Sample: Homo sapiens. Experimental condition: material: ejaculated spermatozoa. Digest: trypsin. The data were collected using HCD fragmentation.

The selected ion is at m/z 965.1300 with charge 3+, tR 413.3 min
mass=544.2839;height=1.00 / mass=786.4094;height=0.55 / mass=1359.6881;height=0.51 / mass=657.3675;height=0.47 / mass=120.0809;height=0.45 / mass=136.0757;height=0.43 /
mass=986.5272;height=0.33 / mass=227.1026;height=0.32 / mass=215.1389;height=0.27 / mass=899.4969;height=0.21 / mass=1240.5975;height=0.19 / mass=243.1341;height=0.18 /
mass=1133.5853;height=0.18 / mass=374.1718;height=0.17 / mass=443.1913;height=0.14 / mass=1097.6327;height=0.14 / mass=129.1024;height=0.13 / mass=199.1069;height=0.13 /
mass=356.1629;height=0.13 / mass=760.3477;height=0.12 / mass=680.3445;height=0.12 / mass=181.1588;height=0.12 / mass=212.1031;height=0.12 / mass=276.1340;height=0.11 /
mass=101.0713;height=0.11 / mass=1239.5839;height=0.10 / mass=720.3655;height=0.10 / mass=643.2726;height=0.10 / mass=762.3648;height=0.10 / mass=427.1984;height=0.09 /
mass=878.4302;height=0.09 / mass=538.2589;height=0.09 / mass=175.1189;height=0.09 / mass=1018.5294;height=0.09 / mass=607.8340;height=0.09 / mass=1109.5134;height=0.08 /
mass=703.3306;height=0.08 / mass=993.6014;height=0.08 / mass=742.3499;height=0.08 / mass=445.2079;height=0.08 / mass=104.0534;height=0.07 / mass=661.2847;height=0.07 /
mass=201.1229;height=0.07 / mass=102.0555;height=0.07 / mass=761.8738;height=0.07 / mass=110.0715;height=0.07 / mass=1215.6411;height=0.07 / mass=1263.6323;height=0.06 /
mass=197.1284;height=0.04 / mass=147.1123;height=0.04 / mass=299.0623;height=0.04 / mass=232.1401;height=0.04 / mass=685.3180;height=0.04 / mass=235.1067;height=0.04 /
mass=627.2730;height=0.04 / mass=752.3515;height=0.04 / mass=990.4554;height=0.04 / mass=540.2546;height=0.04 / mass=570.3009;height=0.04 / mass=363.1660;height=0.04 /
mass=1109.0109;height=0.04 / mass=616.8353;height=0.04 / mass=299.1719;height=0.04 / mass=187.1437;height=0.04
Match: EIMASEVFTSFQYPEFSIELPNTGR selected as M+1
Estimated confidence: probable
Modified residues: none
Elemental formula: C131H194N30O42S
Matched intensity: 76%
Source protein: Protein-glutamine gamma-glutamyltransferase 4 (TGM4, P49221)
Position in protein: 574-598
Species: Homo sapiens
Precursor neutral mass: 2892.368 Da (M+1 peak)
Interpreted peaks:
* 175.1189 = y1
* 232.1401 = y2
* 544.2839 = y5
* 657.3675 = y6
* 786.4094 = y7
* 899.4969 = y8
* 986.5272 = y9
* 1133.5853 = y10
* 1359.6881 = y12
* 680.3445 = y12^2
* 761.8738 = y13^2
* 243.1341 = b2
* 374.1718 = b3
* 445.2079 = b4
* 661.2847 = b6
* 760.3477 = b7
* 356.1629 = b3-18
* 427.1984 = b4-18
* 643.2726 = b6-18
* 742.3499 = b7-18
* 990.4554 = b9-18
* 102.0555 = a1
* 215.1389 = a2
* 199.1069 = int(PE-28)
* 201.1229 = int(SI)
* 212.1031 = int(PN)
* 227.1026 = int(PE)
* 235.1067 = int(SF)
* 276.1340 = int(FQ)
* 363.1660 = int(SFQ)
* 703.3306 = int(PEFSIE)
* 101.0713 = immonium Q
* 104.0534 = immonium M
* 120.0809 = immonium F
* 136.0757 = immonium Y